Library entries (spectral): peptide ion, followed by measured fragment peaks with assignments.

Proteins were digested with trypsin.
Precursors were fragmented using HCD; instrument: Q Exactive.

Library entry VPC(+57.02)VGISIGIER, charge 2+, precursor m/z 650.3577
101.0714, 8%
110.0717, 17%
115.0869, 6%
120.0813, 36%
129.0661, 5%
129.1025, 13%
133.0436, 12% (immonium C(cam))
136.0760, 22%
143.1185, 12% (internal-GI-CO)
147.1131, 10%
159.0923, 9%
169.1338, 19% (a2+)
171.1130, 6% (internal-GI)
175.1192, 22% (y1+)
185.1650, 10%
197.1289, 16% (b2+)
199.1805, 24%
200.1406, 5%
201.1239, 10% (internal-IS)
207.1137, 8%
212.1039, 5%
227.1755, 15%
230.0952, 15% (internal-PC(+57.02)-CO)
232.1124, 12% (internal-C(+57.02)V-CO)
233.1656, 7%
240.0974, 6%
242.1507, 7%
258.0891, 40% (internal-PC(+57.02))
260.1063, 6% (internal-C(+57.02)V)
261.1572, 15%
266.1510, 11%
289.1627, 6%
301.5261, 5%
357.1600, 44% (b3+)
365.2198, 6%
371.1919, 11%
390.2007, 11%
402.2346, 17%
414.1816, 10% (internal-PC(+57.02)VG)
456.2320, 7% (b4+)
474.2693, 15% (y4+)
484.2816, 8%
489.2432, 15%
527.2682, 7% (internal-PC(+57.02)VGI)
537.2664, 6%
551.2728, 6%
569.3801, 7%
587.3578, 10% (y5+)
588.3073, 14%
596.2833, 6%
600.8249, 90% (y11++)
674.3859, 41% (y6+)
701.3942, 17%
702.3975, 24%
787.4752, 14% (y7+)
797.4255, 8%
814.4756, 8%
815.4719, 20%
844.4891, 100% (y8+)
943.5566, 65% (y9+)
1072.5848, 20%
1073.5714, 9%
1103.5907, 57% (y10+)
1200.6445, 7% (y11+)
Reliability: very high

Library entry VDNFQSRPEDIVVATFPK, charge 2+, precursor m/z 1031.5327
114.6096, 14%
114.6649, 10%
120.0814, 17% (immonium F)
129.1024, 9% (y1-H2O+)
130.0863, 2% (y1-NH3+)
130.3343, 2%
136.0758, 4%
147.1131, 13% (y1+)
185.1643, 2%
226.1555, 14% (y2-H2O+)
228.1353, 3%
244.1662, 100% (y2+)
244.1958, 3%
254.1502, 8%
257.9510, 3%
276.1350, 2% (internal-FQ)
297.1574, 3%
301.5221, 6%
391.2345, 21% (y3+)
492.2845, 11% (y4+)
563.3207, 8% (y5+)
594.7689, 8% (b10++)
637.2198, 5%
637.3285, 4%
651.3090, 26% (b11++)
662.3906, 3% (y6+)
686.8513, 3%
691.8361, 3% (b12-H2O++)
700.8454, 33% (b12++)
750.3817, 10% (b13++)
774.4437, 2%
785.9045, 3% (b14++)
786.3951, 3%
827.4182, 3% (b15-H2O++)
827.9189, 4% (b15-NH3++)
847.4172, 4% (b7+)
874.5357, 3% (y8+)
924.4907, 28% (y16++)
963.9534, 2%
993.5490, 4%
998.9877, 4%
1013.5273, 9%
1014.5098, 9%
1022.5256, 13% (parent-H2O++)
1092.6256, 5%
1188.5146, 13% (b10+)
1189.5364, 3%
1215.6685, 4% (y11+)
1301.6162, 9% (b11+)
1305.6436, 8%
1364.6868, 4%
1372.6564, 3%
1400.6766, 15% (b12+)
1471.7361, 3%
1499.7469, 10% (b13+)
1570.7892, 10% (b14+)
1571.7520, 3%
1574.6973, 3%
1653.8219, 9% (b15-H2O+)
1671.8373, 11% (b15+)
1790.9319, 14%
1791.8993, 10%
1818.9200, 38% (b16+)
1819.8999, 35%
Reliability: very high

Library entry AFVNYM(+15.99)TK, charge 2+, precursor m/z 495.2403
101.0714, 9%
102.0555, 5%
110.0719, 10%
120.0812, 100% (immonium F)
129.1025, 12% (y1-H2O+)
130.0867, 5% (y1-NH3+)
136.0759, 11% (immonium Y)
142.1235, 2%
143.1180, 2%
145.0971, 2%
147.1127, 9% (y1+)
173.1285, 2%
175.1203, 12%
187.1443, 68%
187.1635, 2%
191.1180, 99% (a2+)
199.1807, 52%
199.2009, 2%
201.1232, 2%
214.1199, 4% (internal-VN)
215.1396, 15%
219.1132, 47% (b2+)
219.1492, 11% (internal-FV-CO)
227.1762, 13%
243.1338, 2%
247.1437, 2% (internal-FV)
248.1613, 8% (y2+)
278.1141, 2% (internal-NY)
283.1053, 8%
288.2056, 5%
301.4955, 2%
304.1622, 25%
318.1810, 2% (b3+)
331.1982, 4% (y3-CH4SO+)
356.2209, 2%
361.1503, 2%
377.1838, 7% (y3-H2O+)
395.1956, 11% (y3+)
419.1892, 7%
425.1521, 3% (internal-NYM(+15.99))
501.2483, 4%
524.2173, 2% (internal-VNYM(+15.99))
534.2180, 5%
546.2897, 2%
558.2584, 16% (y4+)
572.2850, 8%
573.2809, 2%
608.3054, 22% (y5-CH4SO+)
633.2830, 15%
655.2774, 5% (y5-NH3+)
672.3019, 46% (y5+)
673.3162, 19%
674.3374, 2%
688.3873, 2%
707.3712, 34% (y6-CH4SO+)
744.3193, 7%
762.3259, 54%
771.3715, 42% (y6+)
774.3787, 57%
817.4023, 2%
854.4355, 2% (y7-CH4SO+)
875.4085, 8%
892.4288, 2%
918.4435, 2% (y7+)
Reliability: very high

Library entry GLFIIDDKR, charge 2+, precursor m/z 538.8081
103.0549, 3%
110.0714, 3%
117.1026, 1%
120.0811, 100% (immonium F)
125.0597, 1%
129.1025, 6%
130.0866, 3%
133.0433, 17%
143.1180, 41% (a2+)
147.1130, 5%
159.0913, 3%
171.1131, 18% (b2+)
171.1493, 67%
175.1189, 14% (y1+)
197.1283, 1%
199.1445, 19%
199.1793, 5%
213.1598, 1%
226.1172, 2%
226.1550, 4%
229.0997, 2%
233.1651, 29% (internal-LF-CO)
243.1338, 2%
244.1657, 22%
246.1275, 11%
260.1056, 4%
261.1600, 13% (internal-LF)
268.1650, 3%
273.1596, 11%
274.1232, 7%
301.4949, 3%
303.2141, 55% (y2+)
318.1818, 43% (b3+)
323.6802, 6% (y5++)
331.1980, 14%
359.1746, 6%
380.2234, 7% (y6++)
403.1639, 10%
403.2715, 3% (a4+)
418.2424, 12% (y3+)
431.2655, 7% (b4+)
431.7121, 3%
440.7149, 8%
453.7562, 16% (y7++)
460.2568, 3%
478.2671, 11%
533.2688, 29% (y4+)
550.2339, 3%
589.2953, 4%
607.3090, 18%
619.2556, 2%
629.3301, 2% (y5-NH3+)
637.2671, 4%
646.3525, 88% (y5+)
676.3191, 1%
720.3929, 25%
759.4366, 50% (y6+)
861.4419, 3%
862.4047, 5%
863.3940, 3%
880.2189, 1%
880.4233, 80%
906.5047, 34% (y7+)
979.4912, 15%
Reliability: very high